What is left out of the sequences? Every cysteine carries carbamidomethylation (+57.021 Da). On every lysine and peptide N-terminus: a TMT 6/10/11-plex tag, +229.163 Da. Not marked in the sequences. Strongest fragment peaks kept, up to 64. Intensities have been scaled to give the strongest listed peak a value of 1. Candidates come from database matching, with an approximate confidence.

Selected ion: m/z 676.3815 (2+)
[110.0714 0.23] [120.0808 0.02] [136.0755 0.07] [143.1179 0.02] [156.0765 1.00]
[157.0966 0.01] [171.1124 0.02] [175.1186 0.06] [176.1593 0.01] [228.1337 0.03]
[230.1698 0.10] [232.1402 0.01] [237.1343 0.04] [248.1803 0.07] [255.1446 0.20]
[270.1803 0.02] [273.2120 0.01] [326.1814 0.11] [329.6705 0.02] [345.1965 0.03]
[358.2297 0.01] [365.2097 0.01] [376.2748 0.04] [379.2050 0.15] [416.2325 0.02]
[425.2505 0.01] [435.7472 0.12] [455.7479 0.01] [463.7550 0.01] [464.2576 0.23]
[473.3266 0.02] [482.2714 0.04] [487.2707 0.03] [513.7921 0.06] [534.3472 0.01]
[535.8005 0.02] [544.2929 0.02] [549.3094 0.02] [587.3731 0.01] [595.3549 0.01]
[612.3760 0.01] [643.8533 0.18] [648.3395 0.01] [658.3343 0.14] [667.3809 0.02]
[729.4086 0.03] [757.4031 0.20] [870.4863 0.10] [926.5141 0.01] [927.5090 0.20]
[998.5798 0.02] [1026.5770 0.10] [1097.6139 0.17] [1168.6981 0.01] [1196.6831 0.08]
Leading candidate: DAAGNVLGVAVH, 0.99
Modified residues: only the fixed ones
Calculated monoisotopic mass: 1350.7459 Da
Intensity explained: 71%
Cleavages seen: 11 of 11
Specificity: one end was not made by the enzyme
Residues whose order the peaks leave open: none
Ions assigned:
- y1, 156.0765
- imm H, 110.0714
- b6, 757.4031
- b8, 927.5090
- y2, 255.1446
- b10, 1097.6139
- b5, 658.3343
- y3, 326.1814
- b9, 1026.5770
- tag ion, 230.1698
- b7, 870.4863
- b11, 1196.6831
- y5, 482.2714
- y2-H2O, 237.1343
- b1, 345.1965
- a6, 729.4086
- b3, 487.2707
- internal GVA, 228.1337
- a9, 998.5798
- internal LG, 171.1124
- b2, 416.2325
- internal VLG, 270.1803
- b4, 544.2929
- internal LG-CO, 143.1179
- y4, 425.2505
- y6, 595.3549
- internal GV, 157.0966

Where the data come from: Sample source (organism): Oceanidesulfovibrio marinus. The sample: run type: fraction series; strain: CS1; material: cells. The proteins underwent trypsin digestion. Instrument = Q Exactive Plus; fragmentation = HCD.